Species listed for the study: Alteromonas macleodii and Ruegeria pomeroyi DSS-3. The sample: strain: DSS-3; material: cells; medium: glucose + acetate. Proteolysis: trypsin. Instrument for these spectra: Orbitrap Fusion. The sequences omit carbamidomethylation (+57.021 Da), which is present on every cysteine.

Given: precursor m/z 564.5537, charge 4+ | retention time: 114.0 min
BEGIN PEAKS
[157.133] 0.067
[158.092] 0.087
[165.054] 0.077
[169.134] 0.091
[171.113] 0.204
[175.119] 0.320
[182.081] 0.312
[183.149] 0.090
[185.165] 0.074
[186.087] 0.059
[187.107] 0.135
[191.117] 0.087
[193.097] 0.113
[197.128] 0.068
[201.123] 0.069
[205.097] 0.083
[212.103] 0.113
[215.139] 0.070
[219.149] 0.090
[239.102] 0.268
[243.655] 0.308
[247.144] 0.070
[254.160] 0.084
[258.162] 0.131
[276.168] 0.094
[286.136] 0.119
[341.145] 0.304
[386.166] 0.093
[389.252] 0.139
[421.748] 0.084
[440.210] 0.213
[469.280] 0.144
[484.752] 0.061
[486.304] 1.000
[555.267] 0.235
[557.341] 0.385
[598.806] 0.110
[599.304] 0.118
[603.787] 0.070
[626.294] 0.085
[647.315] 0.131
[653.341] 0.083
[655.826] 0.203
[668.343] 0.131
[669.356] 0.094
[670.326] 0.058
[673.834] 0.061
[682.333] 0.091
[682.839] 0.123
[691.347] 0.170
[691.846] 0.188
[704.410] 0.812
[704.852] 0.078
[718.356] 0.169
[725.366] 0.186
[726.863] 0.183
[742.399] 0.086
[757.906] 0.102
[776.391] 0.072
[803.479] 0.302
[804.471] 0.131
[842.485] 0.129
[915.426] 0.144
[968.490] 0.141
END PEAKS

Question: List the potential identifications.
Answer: RPWDLGKDVENAAVFAPLTR 99%

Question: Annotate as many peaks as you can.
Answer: 158.092 is y1-NH3, 171.113 is internal LG, 175.119 is y1, 186.087 is internal NA, 197.128 is internal LT-H2O, 215.139 is internal LT, 219.149 is internal VF-CO, 243.655 is y4²⁺, 247.144 is internal VF, 254.160 is b2, 276.168 is y2, 386.166 is internal ENAA, 389.252 is y3, 469.280 is y4-NH3, 484.752 is b8²⁺, 486.304 is y4, 555.267 is b4, 557.341 is y5, 598.806 is b10²⁺, 599.304 is b10²⁺+i, 647.315 is b11-NH3²⁺, 655.826 is b11²⁺, 668.343 is b5, 682.333 is b12-H2O²⁺, 682.839 is b12-NH3²⁺, 691.347 is b12²⁺, 691.846 is b12²⁺+i, 704.410 is y6, 718.356 is b13-NH3²⁺, 725.366 is b6, 726.863 is b13²⁺, 776.391 is b14²⁺, 803.479 is y7, 968.490 is b8

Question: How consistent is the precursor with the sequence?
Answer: Computed m/z 564.5537, giving -0.1 ppm error.